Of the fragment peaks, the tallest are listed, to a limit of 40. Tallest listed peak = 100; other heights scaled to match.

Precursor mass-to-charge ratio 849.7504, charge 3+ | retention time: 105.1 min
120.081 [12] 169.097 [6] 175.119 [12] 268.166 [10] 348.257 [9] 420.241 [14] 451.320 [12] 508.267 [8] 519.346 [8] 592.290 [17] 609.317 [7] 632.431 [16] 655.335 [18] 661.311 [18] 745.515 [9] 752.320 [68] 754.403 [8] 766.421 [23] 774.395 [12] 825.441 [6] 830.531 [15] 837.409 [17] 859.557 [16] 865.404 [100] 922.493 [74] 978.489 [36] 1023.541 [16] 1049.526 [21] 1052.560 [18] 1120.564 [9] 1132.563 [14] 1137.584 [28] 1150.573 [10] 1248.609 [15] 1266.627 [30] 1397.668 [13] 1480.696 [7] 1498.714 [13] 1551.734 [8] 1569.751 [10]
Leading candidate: [TMTpro]-N[Deamidated]GDC[Carbamidomethyl]IIATMENTPAVFFWR, very high
Modifications: a TMTpro tag on the N-terminus, deamidation on N1 and carbamidomethylation on C4 | Molecular formula: C108[13C]7H172N26[15N]2O33S2 | Calculated mass: 2546.2259 Da | Error: +1.4 ppm | Intensity explained: 79% | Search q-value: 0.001 | Protein: NACHT and WD repeat domain containing 2 (Nwd2, A0A0G2JZT1) | Species: Rattus norvegicus | Measured neutral mass: 2546.229 Da
Annotation: F immonium = 120.081; int. PA = 169.097; y1 = 175.119; int. PAV = 268.166; b1 = 420.241; y3 = 508.267; b3 = 592.290; y4 = 655.335; b4 = 752.320; y5 = 754.403; y6 = 825.441; a5 = 837.409; b5 = 865.404; y7 = 922.493; b6 = 978.489; y8 = 1023.541; b7 = 1049.526; y9-NH3 = 1120.564; b8-H2O = 1132.563; y9 = 1137.584; b8 = 1150.573; y10-H2O = 1248.609; y10 = 1266.627; y11 = 1397.668; y12-H2O = 1480.696; y12 = 1498.714; y13-H2O = 1551.734; y13 = 1569.751

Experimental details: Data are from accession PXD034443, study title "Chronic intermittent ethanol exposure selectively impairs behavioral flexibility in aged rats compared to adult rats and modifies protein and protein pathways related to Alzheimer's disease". The analysed material came from Rattus norvegicus. Digestion protease: trypsin. Source instrument: Q Exactive HF.